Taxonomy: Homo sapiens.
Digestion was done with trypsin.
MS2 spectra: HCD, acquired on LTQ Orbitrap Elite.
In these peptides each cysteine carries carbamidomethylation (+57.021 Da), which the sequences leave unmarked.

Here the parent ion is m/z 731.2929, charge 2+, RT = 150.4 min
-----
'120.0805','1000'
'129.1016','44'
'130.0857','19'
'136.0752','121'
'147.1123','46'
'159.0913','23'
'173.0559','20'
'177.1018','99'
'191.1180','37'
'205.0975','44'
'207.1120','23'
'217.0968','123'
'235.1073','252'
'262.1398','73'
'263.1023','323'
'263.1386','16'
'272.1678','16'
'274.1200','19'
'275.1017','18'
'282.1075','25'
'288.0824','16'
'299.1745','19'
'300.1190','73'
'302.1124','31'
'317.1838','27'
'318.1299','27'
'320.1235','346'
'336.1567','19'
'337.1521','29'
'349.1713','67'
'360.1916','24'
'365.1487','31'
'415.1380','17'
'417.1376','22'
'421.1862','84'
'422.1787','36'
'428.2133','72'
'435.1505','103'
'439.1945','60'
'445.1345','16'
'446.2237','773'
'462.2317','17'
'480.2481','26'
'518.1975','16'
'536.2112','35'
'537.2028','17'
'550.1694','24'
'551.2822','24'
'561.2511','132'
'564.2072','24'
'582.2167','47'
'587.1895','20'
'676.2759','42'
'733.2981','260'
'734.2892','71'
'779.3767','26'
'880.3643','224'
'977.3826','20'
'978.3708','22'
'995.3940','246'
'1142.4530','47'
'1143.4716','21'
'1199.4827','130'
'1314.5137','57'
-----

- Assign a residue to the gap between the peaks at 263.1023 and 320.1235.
  The difference is 57.0212, which corresponds to glycine (G), residue mass 57.0215.

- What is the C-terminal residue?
  K (lysine).

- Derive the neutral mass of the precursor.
  1460.571 Da, which is the difference m/z − 1.00728 multiplied by 2.

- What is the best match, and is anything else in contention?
  * FDGFDFGDDPSDK: 99%

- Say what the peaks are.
  y1	147.1123
y2	262.1398
y3	349.1713
y4	446.2237
y5	561.2511
y6	676.2759
y7	733.2981
y8	880.3643
y9	995.3940
y10	1142.4530
y11	1199.4827
y12	1314.5137
b2	263.1023
b3	320.1235
b5	582.2167
y1-H2O	129.1016
y1-NH3	130.0857
y4-H2O	428.2133
y9-H2O	977.3826
y9-NH3	978.3708
b3-H2O	302.1124
b5-H2O	564.2072
a2	235.1073
internal-DG	173.0559
internal-GF-CO	177.1018
internal-GF	205.0975
internal-DPS-H2O	282.1075
internal-GDD	288.0824
internal-DPS	300.1190
internal-DGFD	435.1505
Imm-F	120.0805

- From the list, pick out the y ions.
  y1, y2, y3, y4, y5, y6, y7, y8, y9, y10, y11 and y12.

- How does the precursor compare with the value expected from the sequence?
  Calculation gives m/z 731.2939, hence an error of -1.3 ppm.

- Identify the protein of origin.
  Fibrinogen gamma chain (FGG, P02679), residues 316 to 328.

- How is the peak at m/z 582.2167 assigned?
  At m/z 582.2167 the ion is b5, which denotes the first 5 residues (FDGFD), charge 1+.